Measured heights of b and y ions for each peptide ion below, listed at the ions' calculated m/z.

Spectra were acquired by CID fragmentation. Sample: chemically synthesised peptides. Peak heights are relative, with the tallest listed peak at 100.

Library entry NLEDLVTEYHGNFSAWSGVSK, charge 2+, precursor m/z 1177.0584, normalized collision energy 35
390.235 5 y4
472.204 5 b4
477.267 12 y5
570.278 3 y11^2
585.288 8 b5
638.807 4 y12^2
663.346 18 y6
684.356 11 b6
734.383 9 y7
784.860 1 y14^2
785.404 3 b7
810.370 3 b14^2
821.415 21 y8
835.384 8 y15^2
884.918 7 y16^2
914.447 10 b8
938.929 1 b16^2
941.460 44 y17^2
968.484 18 y9
982.445 2 b17^2
998.974 20 y18^2
1010.955 4 b18^2
1060.490 9 b19^2
1063.495 14 y19^2
1077.510 11 b9
1082.526 13 y10
1104.006 5 b20^2
1120.037 7 y20^2
1139.548 95 y11
1214.569 35 b10
1271.590 10 b11
1276.607 84 y12
1385.633 15 b12
1439.670 82 y13
1532.702 28 b13
1568.713 35 y14
1619.734 7 b14
1669.760 100 y15
1690.771 23 b15
1768.829 22 y16
1876.850 28 b16
1881.913 4 y17
1963.882 10 b17
1996.940 4 y18

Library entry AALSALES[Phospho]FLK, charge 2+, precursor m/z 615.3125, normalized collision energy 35
256.166 21 b3
260.197 36 y2
343.198 24 b4
352.157 2 y5^2
407.265 22 y3
408.699 7 y6^2
414.235 36 b5
444.217 4 y7^2
487.733 11 y8^2
527.319 38 b6
544.275 100 y9^2
574.264 68 y4
579.794 28 y10^2
656.361 30 b7
703.306 46 y5
816.390 80 y6
823.360 5 b8
887.427 43 y7
970.428 3 b9
974.459 88 y8
1083.512 27 b10
1087.543 14 y9

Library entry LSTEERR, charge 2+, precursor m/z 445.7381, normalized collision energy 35
175.119 37 y1
201.123 7 b2
295.156 2 y4^2
302.171 2 b3
331.220 35 y2
345.680 8 y5^2
358.682 3 b6^2
389.196 100 y6^2
431.214 65 b4
460.263 7 y3
560.256 6 b5
589.305 3 y4
690.353 3 y5
716.357 27 b6
777.385 6 y6

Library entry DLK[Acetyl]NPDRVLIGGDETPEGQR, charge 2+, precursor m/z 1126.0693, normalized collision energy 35
360.199 7 y3
399.224 1 b3
586.294 6 y5
687.342 14 y6
763.900 54 y14^2
816.385 37 y7
869.940 5 y16^2
881.448 3 b7
926.961 2 y17^2
931.412 2 y8
980.516 3 b8
988.433 3 y9
1012.014 4 y18^2
1045.454 10 y10
1068.556 100 y19^2
1093.600 9 b9
1158.539 3 y11
1206.684 6 b10
1263.706 2 b11
1271.623 4 y12
1320.727 6 b12
1370.691 4 y13
1435.754 39 b13
1526.792 2 y14
1564.797 11 b14
1665.844 5 b15
1891.940 8 b17

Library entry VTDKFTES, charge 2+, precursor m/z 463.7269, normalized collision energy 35
201.123 36 b2
235.092 5 y2
296.160 2 b5^2
316.150 2 b3
336.140 5 y3
346.684 3 b6^2
411.206 52 b7^2
414.193 5 y7^2
444.245 8 b4
483.209 4 y4
591.314 8 b5
611.304 5 y5
692.361 21 b6
726.330 100 y6
821.404 59 b7
827.378 25 y7